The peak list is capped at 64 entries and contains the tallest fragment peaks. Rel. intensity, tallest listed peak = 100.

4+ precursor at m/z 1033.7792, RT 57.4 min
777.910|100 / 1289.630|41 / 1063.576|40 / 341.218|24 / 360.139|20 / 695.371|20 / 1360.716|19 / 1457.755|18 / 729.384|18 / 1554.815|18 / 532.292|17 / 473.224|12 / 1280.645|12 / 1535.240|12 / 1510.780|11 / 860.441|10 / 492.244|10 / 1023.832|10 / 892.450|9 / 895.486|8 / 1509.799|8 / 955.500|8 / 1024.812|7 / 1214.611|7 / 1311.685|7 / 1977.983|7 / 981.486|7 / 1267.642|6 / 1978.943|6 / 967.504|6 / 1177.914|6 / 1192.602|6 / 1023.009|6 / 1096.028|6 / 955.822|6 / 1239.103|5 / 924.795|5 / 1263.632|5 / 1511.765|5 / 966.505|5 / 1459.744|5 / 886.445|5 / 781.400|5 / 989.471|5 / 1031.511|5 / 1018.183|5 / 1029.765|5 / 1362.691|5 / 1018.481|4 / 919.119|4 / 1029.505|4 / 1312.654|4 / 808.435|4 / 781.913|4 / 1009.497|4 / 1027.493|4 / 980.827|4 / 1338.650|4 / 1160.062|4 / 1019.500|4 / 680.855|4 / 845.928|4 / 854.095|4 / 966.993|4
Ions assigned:
341.218	y3
695.371	y6
895.486	y8
966.505	y9
1063.576	y10
532.292	y10++
1192.602	y11
1263.632	y12
1360.716	y13
680.855	y13++
1457.755	y14
729.384	y14++
1554.815	y15
777.910	y15++
1177.914	y32+++
360.139	b3
473.224	b4
1311.685	b11
781.400	b13++
845.928	b14++
966.993	b16++
1031.511	b17++
1096.028	b18++
1160.062	b19++
1239.103	b21++
1289.630	b22++
892.450	b23+++
924.795	b24+++
980.827	b26+++
1535.240	b27++
1023.832	b27+++
808.435	b7-H2O
1023.009	b17-NH3++
1280.645	b22-H2O++
1029.505	precursor-NH3++++
492.244	int PPPAE
967.504	y9 iso1
1029.765	precursor-NH3++++ iso1
Ranking:
  TEELKPQVEEKHLEELEEKSATPPPAEPASLPQEPPK 99%
PTMs: none
Elemental formula: C182H291N45O64
Monoisotopic mass: 4131.0900 Da
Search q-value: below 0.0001
Protein match: Ras GTPase-activating protein-binding protein 2 (G3bp2, P97379)
Observed mass: 4131.088 Da

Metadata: The biological source of the sample is Mus musculus. Conditions of this sample: strain: NRAS-mutated mouse melanoma cells; material: cultured melanoma cells; medium: HAM F-12 with 10% fetal bovine serum; extract: anti-ARAF immunoprecipitation, on-bead tryptic digest. Digest: trypsin. Spectra from Q Exactive HF-X, fragmentation method HCD.